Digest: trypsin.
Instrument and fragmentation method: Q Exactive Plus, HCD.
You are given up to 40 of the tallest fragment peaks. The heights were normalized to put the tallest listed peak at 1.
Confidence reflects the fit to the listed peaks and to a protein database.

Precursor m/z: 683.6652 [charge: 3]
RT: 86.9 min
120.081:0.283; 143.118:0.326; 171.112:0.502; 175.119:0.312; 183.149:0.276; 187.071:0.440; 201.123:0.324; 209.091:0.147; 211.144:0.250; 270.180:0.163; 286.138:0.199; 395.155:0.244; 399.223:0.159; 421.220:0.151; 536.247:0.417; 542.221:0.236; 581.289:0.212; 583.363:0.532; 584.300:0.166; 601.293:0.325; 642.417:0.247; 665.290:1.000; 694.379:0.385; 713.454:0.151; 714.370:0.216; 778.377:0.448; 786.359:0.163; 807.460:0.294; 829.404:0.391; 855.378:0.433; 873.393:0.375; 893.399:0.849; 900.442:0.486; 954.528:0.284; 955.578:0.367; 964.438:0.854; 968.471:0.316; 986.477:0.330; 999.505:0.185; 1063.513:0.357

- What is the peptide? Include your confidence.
  1) VAVEGQSDSIVADIEDM[Oxidation]VR (prob. 0.99)

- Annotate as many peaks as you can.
  143.118,a2+
171.112,b2+
175.119,y1+
187.071,int. EG
201.123,int. SI
270.180,b3+
286.138,int. VEG
399.223,b4+
421.220,y3+
536.247,y4+
584.300,b6+
601.293,y5-CH4SO+
665.290,y5+
778.377,y6+
786.359,b8+
829.404,y7-CH4SO+
855.378,b9-H2O+
873.393,b9+
893.399,y7+
900.442,y8-CH4SO+
964.438,y8+
968.471,b10-H2O+
986.477,b10+
999.505,y9-CH4SO+
1063.513,y9+

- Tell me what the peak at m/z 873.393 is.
  At m/z 873.393: b9+, corresponding to the first 9 residues (VAVEGQSDS), charge 1+.

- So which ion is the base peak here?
  m/z 665.290 corresponds to y5+, i.e. the last 5 residues (EDMVR), charge 1+.

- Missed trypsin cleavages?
  No, none.

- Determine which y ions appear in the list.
  y1, y3, y4, y5, y6, y7, y8 and y9.